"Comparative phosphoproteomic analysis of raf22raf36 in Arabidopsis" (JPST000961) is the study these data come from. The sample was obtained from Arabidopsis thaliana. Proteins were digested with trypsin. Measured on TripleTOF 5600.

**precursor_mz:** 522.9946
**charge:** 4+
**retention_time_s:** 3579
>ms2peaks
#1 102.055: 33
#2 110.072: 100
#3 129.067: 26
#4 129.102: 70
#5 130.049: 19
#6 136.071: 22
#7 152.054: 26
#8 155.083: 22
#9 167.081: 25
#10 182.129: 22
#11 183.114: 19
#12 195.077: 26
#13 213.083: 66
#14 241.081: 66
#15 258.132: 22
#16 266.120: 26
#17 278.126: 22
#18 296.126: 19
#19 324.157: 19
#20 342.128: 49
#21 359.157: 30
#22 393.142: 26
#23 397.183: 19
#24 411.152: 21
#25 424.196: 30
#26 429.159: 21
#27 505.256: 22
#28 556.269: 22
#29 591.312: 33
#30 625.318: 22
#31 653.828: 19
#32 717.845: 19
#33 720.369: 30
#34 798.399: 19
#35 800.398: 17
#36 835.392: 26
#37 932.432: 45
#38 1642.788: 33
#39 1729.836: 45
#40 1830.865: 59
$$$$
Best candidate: EETSAHQVM[Oxidation]KPDESTQQK (0.90)
Modified residues: oxidation on M9; Molecular formula: C84H137N25O35S; Error: +3.0 ppm; Bonds covered: 8 of 17; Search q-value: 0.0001; Measured neutral mass: 2087.949 Da; Residues the ladder does not order: A5-H6, V8-K10, D12-E13, S14-K18
Peak identities: 102.06 [a1], 110.07 [imm. H], 129.10 [y1-H2O], 241.08 [b2-H2O], 342.13 [b3-H2O], 397.18 [int TSAH], 424.20 [int SAHQ], 429.16 [b4-H2O], 591.31 [y5], 653.83 [y11 2+], 717.85 [y12 2+], 835.39 [y7], 932.43 [y8], 1642.79 [y14], 1729.84 [y15], 1830.87 [y16]